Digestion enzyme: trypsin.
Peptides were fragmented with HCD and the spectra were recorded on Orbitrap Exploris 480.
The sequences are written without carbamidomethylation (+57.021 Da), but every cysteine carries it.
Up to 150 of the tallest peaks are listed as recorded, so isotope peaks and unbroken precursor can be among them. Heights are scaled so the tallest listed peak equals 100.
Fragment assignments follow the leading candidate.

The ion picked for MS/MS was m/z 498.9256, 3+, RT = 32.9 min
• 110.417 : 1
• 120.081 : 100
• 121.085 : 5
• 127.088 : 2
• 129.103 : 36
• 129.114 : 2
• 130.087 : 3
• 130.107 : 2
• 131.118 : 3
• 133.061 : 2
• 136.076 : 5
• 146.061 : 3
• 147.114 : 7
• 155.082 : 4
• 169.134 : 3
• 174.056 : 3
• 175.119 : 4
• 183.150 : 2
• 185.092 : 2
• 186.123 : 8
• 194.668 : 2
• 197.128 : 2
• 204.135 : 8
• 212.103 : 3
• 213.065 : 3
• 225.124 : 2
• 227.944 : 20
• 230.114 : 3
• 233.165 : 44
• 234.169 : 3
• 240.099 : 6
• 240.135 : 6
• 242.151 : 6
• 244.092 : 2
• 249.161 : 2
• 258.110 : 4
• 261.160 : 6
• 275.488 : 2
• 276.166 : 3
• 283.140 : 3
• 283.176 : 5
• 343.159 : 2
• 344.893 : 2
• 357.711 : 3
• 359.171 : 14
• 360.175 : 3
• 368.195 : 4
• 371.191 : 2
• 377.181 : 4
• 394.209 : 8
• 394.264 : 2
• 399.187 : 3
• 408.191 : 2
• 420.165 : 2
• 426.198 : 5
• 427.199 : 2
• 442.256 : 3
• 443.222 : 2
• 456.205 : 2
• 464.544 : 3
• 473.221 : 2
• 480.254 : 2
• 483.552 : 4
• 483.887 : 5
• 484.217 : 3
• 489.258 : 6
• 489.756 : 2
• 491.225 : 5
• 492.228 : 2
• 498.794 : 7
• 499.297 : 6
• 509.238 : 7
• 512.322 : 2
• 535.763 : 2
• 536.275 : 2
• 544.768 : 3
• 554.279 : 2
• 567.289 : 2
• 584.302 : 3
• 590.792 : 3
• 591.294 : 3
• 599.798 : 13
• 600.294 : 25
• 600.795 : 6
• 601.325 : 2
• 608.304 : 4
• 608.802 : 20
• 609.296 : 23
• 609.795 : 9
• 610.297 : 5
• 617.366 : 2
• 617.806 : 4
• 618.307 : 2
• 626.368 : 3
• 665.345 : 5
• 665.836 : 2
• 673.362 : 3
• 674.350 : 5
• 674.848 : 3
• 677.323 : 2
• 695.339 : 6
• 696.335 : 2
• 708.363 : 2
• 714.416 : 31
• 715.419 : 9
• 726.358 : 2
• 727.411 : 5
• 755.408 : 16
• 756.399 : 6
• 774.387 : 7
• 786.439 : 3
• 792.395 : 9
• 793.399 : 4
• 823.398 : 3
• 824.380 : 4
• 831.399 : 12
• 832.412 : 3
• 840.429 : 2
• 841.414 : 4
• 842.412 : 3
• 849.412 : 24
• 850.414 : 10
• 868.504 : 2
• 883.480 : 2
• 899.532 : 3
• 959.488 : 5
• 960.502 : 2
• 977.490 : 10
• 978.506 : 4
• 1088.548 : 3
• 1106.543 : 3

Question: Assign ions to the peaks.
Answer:
147.114,y1
204.135,y2
394.209,y3
509.238,y4
608.304,y5
695.339,y6
792.395,y7
849.412,y8
489.258,y9^2+
1106.543,y10
617.806,y11^2+
674.350,y12^2+
261.160,b2
129.103,y1-18
130.087,y1-17
186.123,y2-18
377.181,y3-17
491.225,y4-18
677.323,y6-18
774.387,y7-18
831.399,y8-18
959.488,y9-18
480.254,y9-18^2+
1088.548,y10-18
544.768,y10-18^2+
608.802,y11-18^2+
609.296,y11-17^2+
665.345,y12-18^2+
665.836,b12-18^2+
233.165,a2
127.088,internal GP-28
155.082,internal GP
185.092,internal PS
230.114,internal QE-28
240.099,internal QE-18
242.151,internal LQ
258.110,internal QE
283.176,internal KGP
371.191,internal LQE
399.187,internal PSVD
120.081,imm. F
121.085,imm. F 13C
130.107,y1-18 13C
234.169,a2 13C
489.756,y9^2+ 13C
492.228,y4-18 13C
609.795,y11-17^2+ 13C
610.297,y11-17^2+ 13C2
618.307,y11^2+ 13C
674.848,y12^2+ 13C
793.399,y7 13C
850.414,y8 13C

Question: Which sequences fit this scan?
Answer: FLQEKGPSVDW(kyn)GK [90%]

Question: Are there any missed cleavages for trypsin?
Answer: The enzyme failed to cut after K5, giving a count of 1.

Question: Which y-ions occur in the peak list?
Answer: y1, y2, y3, y4, y5, y6, y7, y8, y9, y10, y11 and y12.